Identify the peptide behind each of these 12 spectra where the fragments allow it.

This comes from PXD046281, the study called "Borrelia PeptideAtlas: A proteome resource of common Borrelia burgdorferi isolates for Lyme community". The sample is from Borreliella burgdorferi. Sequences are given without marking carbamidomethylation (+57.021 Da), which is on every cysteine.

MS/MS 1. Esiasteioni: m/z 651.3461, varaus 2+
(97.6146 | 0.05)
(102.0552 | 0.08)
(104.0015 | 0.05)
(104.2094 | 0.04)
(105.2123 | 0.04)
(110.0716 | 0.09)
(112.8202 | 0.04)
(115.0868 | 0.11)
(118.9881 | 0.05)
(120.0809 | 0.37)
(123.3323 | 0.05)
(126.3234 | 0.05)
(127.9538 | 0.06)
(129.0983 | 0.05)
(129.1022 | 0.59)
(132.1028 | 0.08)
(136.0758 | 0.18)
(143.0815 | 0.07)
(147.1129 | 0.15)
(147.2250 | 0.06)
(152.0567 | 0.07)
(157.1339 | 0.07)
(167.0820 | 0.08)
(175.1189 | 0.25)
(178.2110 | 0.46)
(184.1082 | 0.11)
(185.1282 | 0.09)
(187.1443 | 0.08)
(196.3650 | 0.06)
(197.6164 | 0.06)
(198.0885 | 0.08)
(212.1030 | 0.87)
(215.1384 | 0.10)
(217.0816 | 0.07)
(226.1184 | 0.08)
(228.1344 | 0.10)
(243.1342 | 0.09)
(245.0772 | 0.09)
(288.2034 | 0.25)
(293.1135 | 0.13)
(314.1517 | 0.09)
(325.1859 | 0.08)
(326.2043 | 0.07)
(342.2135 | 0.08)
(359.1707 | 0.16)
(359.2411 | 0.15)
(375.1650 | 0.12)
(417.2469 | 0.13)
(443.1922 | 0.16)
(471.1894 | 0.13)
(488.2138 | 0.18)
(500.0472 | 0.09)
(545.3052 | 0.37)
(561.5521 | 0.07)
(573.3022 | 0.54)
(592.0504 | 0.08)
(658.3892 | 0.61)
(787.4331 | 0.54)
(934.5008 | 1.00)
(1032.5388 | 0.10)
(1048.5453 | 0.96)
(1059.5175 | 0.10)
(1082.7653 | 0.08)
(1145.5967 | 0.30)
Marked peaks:
- 175.1189: y1 +R
- 288.2034: y2 +L
- 417.2469: y3 +E
- 545.3052: y4 +Q
- 658.3892: y5 +I
- 787.4331: y6 +E
- 934.5008: y7 +F
- 1048.5453: y8 +N
- 1145.5967: y9 +P
- 573.3022: y9++
- 184.1082: internal PN-CO
- 212.1030: internal PN
- 215.1384: internal EI-CO
- 243.1342: internal EI
- 359.1707: internal PNF
- 488.2138: internal PNFE
- 102.0552: immonium E
- 120.0809: immonium F
Matches:
#1 (+42.01)-IPNFEIQELR picked at isotope +1 (90%)
Chemical formula: C59H93N15O18
Calculated monoisotopic mass: 1299.6823 Da
Share of listed intensity explained: 60%
Measured neutral mass: 1300.678 Da (M+1 peak)
Order not fixed by the main ion series: none

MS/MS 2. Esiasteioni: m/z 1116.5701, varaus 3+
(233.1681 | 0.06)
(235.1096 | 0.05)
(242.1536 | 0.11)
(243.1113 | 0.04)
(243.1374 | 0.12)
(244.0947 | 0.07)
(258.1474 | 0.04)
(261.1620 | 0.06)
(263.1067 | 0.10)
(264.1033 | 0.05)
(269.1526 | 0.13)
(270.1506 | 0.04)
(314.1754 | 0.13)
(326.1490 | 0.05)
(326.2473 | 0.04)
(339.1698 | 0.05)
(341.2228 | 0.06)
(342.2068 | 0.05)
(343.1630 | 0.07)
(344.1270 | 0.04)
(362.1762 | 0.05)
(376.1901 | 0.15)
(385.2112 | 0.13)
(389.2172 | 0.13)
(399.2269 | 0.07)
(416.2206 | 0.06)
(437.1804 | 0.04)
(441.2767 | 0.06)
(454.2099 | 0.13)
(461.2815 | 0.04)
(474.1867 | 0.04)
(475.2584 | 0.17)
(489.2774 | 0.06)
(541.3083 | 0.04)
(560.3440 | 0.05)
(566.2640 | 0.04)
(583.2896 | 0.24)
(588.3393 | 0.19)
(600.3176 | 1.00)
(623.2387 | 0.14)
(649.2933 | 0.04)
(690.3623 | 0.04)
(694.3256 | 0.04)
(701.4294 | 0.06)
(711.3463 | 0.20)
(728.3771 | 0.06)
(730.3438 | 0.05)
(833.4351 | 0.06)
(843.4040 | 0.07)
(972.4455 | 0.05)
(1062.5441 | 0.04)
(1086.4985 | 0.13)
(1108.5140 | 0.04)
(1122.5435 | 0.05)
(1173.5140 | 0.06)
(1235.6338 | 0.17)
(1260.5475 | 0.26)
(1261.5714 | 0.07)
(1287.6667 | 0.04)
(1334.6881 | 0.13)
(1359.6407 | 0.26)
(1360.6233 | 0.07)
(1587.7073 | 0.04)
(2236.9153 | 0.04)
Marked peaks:
- 389.2172: y3 +NQK
- 600.3176: y5 +PN
- 728.3771: y6 +Q
- 843.4040: y7 +D
- 972.4455: y8 +E
- 1086.4985: y9 +N
- 1173.5140: y10 +S
- 1260.5475: y11 +S
- 1359.6407: y12 +V
- 1587.7073: y14 +N(+0.98)I
- 326.2473: b3 +VLL
- 441.2767: b4 +D
- 588.3393: b5 +F
- 701.4294: b6 +I
- 1235.6338: b11
- 1334.6881: b12 +V
- 258.1474: y2-NH3
- 583.2896: y5-NH3
- 711.3463: y6-NH3
- 560.3440: a5
- 233.1681: internal FI-CO
- 235.1096: internal AY
- 242.1536: internal IGA
- 243.1113: internal NQ
- 243.1374: internal EI
- 244.0947: internal NE
- 261.1620: internal FI
- 263.1067: internal DF
- 314.1754: internal LAE
- 326.1490: internal PNN
- 342.2068: internal LLD
- 343.1630: internal NEV
- 376.1901: internal LDF
- 454.2099: internal QPNN
- 489.2774: internal LLDF
- 1261.5714: y11 isotope
- 1360.6233: y12 isotope
Matches:
#1 VLLDFIGAYNEVLAEIN(+0.98)IVSSNEDQPNNQK (75%)
#2 VLLDFIGAYNEVLAEINIVSSNEDQPNNQK picked at isotope +1 (20%)
Measured neutral mass: 3346.688 Da

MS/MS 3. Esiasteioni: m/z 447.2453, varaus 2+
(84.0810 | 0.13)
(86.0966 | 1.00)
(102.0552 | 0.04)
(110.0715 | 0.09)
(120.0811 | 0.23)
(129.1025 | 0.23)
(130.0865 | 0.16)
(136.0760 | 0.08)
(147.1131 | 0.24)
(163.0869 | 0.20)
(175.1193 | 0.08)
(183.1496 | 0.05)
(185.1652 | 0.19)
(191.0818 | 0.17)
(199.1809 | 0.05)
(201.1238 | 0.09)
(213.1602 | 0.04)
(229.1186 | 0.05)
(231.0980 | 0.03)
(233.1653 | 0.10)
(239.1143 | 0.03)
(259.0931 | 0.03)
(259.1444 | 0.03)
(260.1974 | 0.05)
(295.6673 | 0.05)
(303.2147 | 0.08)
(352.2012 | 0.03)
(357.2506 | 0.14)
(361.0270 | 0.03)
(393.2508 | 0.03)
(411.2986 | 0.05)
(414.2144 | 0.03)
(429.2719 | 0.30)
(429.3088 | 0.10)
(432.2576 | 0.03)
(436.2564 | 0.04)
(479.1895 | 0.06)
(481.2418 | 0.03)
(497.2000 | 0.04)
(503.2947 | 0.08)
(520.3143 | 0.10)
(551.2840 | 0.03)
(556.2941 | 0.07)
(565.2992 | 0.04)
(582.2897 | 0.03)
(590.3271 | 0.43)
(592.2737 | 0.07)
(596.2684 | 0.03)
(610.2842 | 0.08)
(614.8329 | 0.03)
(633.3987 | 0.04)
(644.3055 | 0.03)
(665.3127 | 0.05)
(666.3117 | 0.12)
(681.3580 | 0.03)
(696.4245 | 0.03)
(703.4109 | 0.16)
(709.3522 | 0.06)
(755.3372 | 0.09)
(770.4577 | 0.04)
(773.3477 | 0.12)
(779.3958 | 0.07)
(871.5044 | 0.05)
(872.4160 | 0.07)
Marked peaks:
- 175.1193: y1 +R
- 303.2147: y2 +K
- 432.2576: y3 +E
- 503.2947: y4 +A
- 590.3271: y5 +S
- 295.6673: y5++
- 703.4109: y6 +L
- 84.0810: immonium K-NH3
- 86.0966: immonium L/I
- 102.0552: immonium E
- 120.0811: immonium F
Matches:
#1 (+42.01)-FLSAEKR picked at isotope +1 (90%)
Chemical formula: C40H65N11O12
Calculated monoisotopic mass: 891.4814 Da
Share of listed intensity explained: 37%
Measured neutral mass: 892.476 Da (M+1 peak)
Order not fixed by the main ion series: none

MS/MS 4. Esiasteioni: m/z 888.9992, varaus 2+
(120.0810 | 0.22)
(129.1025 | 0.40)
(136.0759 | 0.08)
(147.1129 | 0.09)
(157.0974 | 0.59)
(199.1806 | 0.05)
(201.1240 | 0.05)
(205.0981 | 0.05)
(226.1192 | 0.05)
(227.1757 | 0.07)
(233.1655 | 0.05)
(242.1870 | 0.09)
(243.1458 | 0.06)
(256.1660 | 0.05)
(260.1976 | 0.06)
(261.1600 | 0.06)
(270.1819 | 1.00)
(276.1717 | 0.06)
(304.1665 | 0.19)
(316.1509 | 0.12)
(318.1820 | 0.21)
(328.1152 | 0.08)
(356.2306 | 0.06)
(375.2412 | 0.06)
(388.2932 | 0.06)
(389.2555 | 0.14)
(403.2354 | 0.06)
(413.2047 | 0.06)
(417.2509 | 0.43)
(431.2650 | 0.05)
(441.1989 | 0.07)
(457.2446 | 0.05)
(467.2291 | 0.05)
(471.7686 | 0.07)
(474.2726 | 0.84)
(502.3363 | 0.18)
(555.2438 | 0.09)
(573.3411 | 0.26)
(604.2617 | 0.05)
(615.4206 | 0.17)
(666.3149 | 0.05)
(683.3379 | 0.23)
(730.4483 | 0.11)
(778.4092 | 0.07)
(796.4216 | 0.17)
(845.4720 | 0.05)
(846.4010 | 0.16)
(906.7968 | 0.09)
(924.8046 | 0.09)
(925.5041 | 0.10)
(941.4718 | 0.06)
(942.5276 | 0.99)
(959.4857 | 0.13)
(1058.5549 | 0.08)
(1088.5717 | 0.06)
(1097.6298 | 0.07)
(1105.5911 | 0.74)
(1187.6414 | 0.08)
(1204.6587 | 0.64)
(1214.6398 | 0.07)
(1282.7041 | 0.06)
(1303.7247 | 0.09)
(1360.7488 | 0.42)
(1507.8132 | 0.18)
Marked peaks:
- 147.1129: y1 +K
- 260.1976: y2 +I
- 388.2932: y3 +K
- 502.3363: y4 +N
- 615.4206: y5 +I
- 730.4483: y6 +D
- 845.4720: y7 +D
- 942.5276: y8 +P
- 471.7686: y8++
- 1105.5911: y9 +Y
- 1204.6587: y10 +V
- 1303.7247: y11 +V
- 1360.7488: y12 +G
- 1507.8132: y13 +F
- 129.1025: y1-H2O
- 242.1870: y2-H2O
- 925.5041: y8-NH3
- 1088.5717: y9-NH3
- 1187.6414: y10-NH3
- 256.1660: internal GVV
- 304.1665: internal FGV
- 318.1820: internal LFG
- 328.1152: internal PDD
- 356.2306: internal INK
- 403.2354: internal FGVV
- 417.2509: internal LFGV
- 441.1989: internal PDDI
- 555.2438: internal PDDIN
- 683.3379: internal PDDINK
- 120.0810: immonium F
- 136.0759: immonium Y
Matches:
#1 (+42.01)-LLFGVVYPDDINKIK picked at isotope +1 (99%)
Chemical formula: C85H134N18O23
Calculated monoisotopic mass: 1774.9869 Da
Share of listed intensity explained: 57%
Measured neutral mass: 1775.984 Da (M+1 peak)
Order not fixed by the main ion series: L1-L2

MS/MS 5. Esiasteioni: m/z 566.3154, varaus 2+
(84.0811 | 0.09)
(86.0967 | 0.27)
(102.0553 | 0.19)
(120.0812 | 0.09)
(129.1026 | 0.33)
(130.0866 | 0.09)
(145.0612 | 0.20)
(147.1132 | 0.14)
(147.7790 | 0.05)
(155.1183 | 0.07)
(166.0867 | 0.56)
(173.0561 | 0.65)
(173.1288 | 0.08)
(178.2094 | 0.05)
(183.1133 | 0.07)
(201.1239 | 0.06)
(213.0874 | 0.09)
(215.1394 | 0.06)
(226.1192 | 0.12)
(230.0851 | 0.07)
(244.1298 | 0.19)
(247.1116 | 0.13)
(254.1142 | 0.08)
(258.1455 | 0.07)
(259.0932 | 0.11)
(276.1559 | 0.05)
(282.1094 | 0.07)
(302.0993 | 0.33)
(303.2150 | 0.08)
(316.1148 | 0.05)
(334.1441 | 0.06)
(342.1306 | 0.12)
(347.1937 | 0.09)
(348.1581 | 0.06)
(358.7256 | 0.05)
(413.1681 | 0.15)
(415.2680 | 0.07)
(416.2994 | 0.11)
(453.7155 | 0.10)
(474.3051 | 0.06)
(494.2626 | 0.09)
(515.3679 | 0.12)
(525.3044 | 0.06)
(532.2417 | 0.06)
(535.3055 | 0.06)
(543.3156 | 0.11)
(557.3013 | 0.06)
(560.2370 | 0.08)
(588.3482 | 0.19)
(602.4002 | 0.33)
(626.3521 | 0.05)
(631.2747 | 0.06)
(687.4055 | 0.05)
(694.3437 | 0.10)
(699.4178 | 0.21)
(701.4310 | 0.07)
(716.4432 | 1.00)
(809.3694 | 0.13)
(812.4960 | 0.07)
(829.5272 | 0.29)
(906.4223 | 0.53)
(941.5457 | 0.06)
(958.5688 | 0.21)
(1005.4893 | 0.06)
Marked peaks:
- 147.1132: y1 +K
- 303.2150: y2 +R
- 416.2994: y3 +L
- 515.3679: y4 +V
- 602.4002: y5 +S
- 716.4432: y6 +N
- 358.7256: y6++
- 829.5272: y7 +I
- 415.2680: y7++
- 958.5688: y8 +E
- 129.1026: y1-H2O
- 130.0866: y1-NH3
- 699.4178: y6-NH3
- 812.4960: y7-NH3
- 941.5457: y8-NH3
- 84.0811: immonium K-NH3
- 86.0967: immonium L/I
- 102.0553: immonium E
Matches:
#1 (+42.01)-EEINSVLRK picked at isotope +2 (99%)
Chemical formula: C48H84N14O17
Calculated monoisotopic mass: 1128.6139 Da
Share of listed intensity explained: 39%
Measured neutral mass: 1130.616 Da (M+2 peak)
Order not fixed by the main ion series: none

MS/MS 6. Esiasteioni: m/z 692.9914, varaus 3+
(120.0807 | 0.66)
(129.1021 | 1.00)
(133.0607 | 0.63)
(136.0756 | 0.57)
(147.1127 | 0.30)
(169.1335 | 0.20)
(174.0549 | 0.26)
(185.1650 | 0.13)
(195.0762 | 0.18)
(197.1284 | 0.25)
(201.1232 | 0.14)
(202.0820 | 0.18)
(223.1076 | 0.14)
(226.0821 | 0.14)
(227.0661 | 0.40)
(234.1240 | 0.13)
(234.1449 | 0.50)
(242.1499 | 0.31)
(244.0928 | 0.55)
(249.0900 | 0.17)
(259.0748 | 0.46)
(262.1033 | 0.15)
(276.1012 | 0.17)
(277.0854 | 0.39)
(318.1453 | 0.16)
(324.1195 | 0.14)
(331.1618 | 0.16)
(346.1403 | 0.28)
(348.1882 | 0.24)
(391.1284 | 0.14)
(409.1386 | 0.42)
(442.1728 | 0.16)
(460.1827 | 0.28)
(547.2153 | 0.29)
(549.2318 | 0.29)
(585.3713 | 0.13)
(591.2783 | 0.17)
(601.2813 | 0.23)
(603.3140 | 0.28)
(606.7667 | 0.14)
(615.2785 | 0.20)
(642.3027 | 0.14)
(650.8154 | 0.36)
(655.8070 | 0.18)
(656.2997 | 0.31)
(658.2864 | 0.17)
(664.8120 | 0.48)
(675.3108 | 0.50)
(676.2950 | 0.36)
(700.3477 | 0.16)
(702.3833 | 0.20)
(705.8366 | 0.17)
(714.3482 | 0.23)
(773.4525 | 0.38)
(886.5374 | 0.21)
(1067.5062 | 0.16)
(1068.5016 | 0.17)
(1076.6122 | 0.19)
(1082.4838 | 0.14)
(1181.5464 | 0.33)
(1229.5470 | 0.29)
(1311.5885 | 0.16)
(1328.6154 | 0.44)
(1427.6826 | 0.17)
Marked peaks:
- 133.0607: y1 +N
- 262.1033: y2 +E
- 409.1386: y3 +M(+15.99)
- 197.1284: b2 +VP
- 603.3140: b5 +YDK
- 702.3833: b6 +V
- 1067.5062: b9 +SYD
- 1181.5464: b10 +N
- 591.2783: b10++
- 1328.6154: b11 +F
- 664.8120: b11++
- 1427.6826: b12 +V
- 714.3482: b12++
- 244.0928: y2-H2O
- 391.1284: y3-H2O
- 1311.5885: b11-NH3
- 655.8070: b11-H2O++
- 656.2997: b11-NH3++
- 705.8366: b12-NH3++
- 169.1335: a2
- 120.0807: immonium F
- 136.0756: immonium Y
- 1068.5016: b9 isotope
Matches:
#1 VPYDKVSYDNFVLQM(+15.99)EN (99%)
Chemical formula: C93H137N21O31S
Calculated monoisotopic mass: 2075.9510 Da
Share of listed intensity explained: 40%
Measured neutral mass: 2075.952 Da
Order not fixed by the main ion series: V1-P2, Y3-K5, S7-D9, L13-Q14

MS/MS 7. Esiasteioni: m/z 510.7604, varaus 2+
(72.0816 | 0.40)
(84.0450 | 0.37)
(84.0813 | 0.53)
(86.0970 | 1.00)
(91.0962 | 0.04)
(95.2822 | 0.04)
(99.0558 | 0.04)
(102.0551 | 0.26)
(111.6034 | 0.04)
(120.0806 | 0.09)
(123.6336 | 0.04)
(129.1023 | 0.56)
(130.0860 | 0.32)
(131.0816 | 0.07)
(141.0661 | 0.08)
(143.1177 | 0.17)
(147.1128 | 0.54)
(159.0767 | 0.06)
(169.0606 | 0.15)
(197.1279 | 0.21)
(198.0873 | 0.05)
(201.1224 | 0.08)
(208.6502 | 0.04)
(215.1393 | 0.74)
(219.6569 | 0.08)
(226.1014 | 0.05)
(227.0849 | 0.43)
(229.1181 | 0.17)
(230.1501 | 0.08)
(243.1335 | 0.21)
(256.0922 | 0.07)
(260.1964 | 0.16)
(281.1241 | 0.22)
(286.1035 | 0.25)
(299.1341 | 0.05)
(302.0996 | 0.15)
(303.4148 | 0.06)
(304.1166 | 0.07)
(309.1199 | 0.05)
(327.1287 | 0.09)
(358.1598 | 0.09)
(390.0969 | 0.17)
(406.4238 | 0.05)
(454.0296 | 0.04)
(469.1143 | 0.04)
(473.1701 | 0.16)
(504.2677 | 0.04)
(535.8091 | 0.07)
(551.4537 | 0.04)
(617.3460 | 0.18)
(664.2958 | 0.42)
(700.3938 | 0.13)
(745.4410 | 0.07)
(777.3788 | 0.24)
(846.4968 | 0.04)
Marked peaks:
- 147.1128: y1 +K
- 260.1964: y2 +I
- 504.2677: y4 +N(+0.98)E
- 215.1393: b2 +TI
- 129.1023: y1-H2O
- 130.0860: y1-NH3
- 197.1279: b2-H2O
- 286.1035: internal STN(+0.98)-H2O
- 304.1166: internal STN(+0.98)
- 358.1598: internal N(+0.98)EI
- 84.0450: immonium E-H2O
- 84.0813: immonium K-NH3
- 86.0970: immonium L/I
- 102.0551: immonium E
Matches:
#1 TINSTN(+0.98)EIK (90%)
#2 TIN(+0.98)STNEIK (5%)
Chemical formula: C42H73N11O18
Calculated monoisotopic mass: 1019.5135 Da
Share of listed intensity explained: 52%
Measured neutral mass: 1019.506 Da
Order not fixed by the main ion series: T1-I2, N3-T5, N6-E7

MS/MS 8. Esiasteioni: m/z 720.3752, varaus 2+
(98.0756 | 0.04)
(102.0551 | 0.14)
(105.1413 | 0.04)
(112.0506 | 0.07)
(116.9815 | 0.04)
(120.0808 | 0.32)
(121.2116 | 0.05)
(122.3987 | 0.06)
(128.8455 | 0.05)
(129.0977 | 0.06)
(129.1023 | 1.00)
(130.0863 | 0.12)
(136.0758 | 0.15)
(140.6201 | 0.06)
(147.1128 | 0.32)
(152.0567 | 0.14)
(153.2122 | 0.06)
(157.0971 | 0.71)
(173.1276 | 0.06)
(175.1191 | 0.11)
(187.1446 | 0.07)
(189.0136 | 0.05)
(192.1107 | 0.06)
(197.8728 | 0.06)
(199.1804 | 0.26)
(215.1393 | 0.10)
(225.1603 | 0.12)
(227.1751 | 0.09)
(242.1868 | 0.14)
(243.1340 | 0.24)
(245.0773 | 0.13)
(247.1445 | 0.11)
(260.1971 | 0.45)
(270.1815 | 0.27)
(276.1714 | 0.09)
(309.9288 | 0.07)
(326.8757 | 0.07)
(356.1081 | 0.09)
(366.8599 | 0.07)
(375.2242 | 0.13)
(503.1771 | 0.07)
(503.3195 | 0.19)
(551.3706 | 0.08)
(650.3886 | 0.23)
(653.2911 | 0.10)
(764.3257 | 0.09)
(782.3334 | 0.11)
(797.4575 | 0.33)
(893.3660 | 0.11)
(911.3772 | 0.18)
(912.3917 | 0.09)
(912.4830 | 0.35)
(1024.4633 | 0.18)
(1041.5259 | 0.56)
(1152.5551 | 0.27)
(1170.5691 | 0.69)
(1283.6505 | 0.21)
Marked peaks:
- 147.1128: y1 +K
- 260.1971: y2 +L
- 375.2242: y3 +D
- 503.3195: y4 +K
- 650.3886: y5 +F
- 797.4575: y6 +F
- 912.4830: y7 +D
- 1041.5259: y8 +E
- 1170.5691: y9 +E
- 1283.6505: y10 +L
- 129.1023: y1-H2O
- 130.0863: y1-NH3
- 242.1868: y2-H2O
- 1152.5551: y9-H2O
- 215.1393: internal LE-CO
- 243.1340: internal LE
- 245.0773: internal ED
- 276.1714: internal FK
- 102.0551: immonium E
- 120.0808: immonium F
Matches:
#1 (+42.01)-LLEEDFFKDLK picked at isotope +1 (90%)
Chemical formula: C68H103N13O21
Calculated monoisotopic mass: 1437.7391 Da
Share of listed intensity explained: 59%
Measured neutral mass: 1438.736 Da (M+1 peak)
Order not fixed by the main ion series: none

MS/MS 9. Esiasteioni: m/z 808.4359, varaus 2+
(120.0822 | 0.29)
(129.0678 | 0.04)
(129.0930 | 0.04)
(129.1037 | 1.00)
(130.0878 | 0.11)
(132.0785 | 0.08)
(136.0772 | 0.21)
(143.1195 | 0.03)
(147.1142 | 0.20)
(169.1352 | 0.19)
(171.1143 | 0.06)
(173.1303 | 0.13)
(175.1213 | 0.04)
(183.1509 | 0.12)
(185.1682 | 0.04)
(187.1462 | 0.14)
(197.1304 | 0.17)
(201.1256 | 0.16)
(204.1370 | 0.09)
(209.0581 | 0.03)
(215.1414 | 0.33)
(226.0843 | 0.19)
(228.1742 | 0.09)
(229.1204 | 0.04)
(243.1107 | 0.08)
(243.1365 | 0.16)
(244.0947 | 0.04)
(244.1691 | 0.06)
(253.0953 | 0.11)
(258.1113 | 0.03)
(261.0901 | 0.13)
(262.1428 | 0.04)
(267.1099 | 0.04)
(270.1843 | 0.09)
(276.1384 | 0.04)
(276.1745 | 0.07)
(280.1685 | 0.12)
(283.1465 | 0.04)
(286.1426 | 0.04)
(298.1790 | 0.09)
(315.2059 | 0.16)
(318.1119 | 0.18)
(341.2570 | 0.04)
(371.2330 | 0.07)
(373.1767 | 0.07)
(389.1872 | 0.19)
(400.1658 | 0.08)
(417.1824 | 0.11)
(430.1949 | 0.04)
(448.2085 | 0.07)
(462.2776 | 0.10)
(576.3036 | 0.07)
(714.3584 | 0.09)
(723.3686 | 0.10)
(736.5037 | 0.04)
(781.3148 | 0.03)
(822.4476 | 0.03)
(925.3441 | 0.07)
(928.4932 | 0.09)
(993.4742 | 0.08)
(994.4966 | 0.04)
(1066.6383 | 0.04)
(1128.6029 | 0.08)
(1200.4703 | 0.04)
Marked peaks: no assignments
Matches: not identified
Measured neutral mass: 1614.857 Da

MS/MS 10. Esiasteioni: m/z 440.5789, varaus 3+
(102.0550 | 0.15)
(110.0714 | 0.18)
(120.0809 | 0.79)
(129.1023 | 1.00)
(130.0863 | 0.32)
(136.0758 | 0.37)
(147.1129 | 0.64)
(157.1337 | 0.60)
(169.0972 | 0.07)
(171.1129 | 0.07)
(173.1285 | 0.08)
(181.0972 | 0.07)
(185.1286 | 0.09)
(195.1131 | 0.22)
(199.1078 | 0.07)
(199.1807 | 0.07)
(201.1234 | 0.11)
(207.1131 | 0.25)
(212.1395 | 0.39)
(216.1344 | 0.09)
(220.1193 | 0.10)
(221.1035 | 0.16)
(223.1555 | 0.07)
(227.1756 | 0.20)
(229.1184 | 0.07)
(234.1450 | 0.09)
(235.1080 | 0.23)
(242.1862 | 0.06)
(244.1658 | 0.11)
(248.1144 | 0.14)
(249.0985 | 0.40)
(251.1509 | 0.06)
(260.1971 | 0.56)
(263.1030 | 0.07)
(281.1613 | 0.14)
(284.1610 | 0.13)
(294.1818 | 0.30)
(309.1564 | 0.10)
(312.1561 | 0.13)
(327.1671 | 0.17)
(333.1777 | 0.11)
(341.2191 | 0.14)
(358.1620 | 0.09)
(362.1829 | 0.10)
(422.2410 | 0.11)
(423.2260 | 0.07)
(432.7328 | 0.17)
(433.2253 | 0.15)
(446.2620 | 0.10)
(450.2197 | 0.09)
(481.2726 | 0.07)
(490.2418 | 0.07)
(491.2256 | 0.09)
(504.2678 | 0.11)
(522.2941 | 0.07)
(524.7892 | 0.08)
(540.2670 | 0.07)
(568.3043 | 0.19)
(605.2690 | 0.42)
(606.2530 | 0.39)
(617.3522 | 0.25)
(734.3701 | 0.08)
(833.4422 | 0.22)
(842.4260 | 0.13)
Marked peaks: no assignments
Matches: not identified
Measured neutral mass: 1318.715 Da

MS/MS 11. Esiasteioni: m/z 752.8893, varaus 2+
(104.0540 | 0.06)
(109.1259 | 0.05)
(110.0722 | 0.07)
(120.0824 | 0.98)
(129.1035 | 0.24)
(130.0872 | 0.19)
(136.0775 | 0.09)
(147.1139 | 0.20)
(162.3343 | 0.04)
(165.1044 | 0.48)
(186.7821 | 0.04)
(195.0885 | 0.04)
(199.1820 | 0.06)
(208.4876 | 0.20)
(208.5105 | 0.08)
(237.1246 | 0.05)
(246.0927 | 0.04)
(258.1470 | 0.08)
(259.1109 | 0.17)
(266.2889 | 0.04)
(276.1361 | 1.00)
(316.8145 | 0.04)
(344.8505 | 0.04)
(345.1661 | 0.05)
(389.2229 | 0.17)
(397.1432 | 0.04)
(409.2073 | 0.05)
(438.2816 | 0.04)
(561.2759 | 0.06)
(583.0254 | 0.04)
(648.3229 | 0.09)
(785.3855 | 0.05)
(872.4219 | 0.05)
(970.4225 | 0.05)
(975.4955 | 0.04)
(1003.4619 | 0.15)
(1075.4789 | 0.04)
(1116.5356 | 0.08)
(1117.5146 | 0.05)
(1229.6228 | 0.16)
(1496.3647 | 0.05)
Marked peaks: no assignments
Matches: unidentified
Measured neutral mass: 1503.764 Da

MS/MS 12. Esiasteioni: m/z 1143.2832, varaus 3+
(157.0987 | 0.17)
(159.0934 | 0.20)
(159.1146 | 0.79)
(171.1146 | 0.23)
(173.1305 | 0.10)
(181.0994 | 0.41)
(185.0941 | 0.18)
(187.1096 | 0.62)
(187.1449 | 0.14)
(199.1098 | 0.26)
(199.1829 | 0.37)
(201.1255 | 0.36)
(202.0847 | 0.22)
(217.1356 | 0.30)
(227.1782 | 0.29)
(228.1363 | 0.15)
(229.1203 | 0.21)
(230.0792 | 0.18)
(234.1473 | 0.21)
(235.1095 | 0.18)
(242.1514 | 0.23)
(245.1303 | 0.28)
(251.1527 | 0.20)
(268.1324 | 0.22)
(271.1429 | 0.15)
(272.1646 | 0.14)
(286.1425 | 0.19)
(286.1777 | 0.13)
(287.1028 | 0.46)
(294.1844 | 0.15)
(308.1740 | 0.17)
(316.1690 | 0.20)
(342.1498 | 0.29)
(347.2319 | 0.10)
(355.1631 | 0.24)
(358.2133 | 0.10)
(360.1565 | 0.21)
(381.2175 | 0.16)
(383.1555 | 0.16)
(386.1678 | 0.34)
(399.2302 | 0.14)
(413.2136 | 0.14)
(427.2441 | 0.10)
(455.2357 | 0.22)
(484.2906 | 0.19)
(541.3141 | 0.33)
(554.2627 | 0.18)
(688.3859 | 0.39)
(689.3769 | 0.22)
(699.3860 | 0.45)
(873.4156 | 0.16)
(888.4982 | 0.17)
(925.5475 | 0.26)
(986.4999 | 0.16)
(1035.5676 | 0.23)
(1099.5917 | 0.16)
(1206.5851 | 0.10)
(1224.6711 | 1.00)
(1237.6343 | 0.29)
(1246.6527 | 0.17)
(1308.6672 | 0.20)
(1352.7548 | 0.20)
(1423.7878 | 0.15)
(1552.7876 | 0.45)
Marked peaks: no assignments
Matches: no reliable match
Measured neutral mass: 3426.828 Da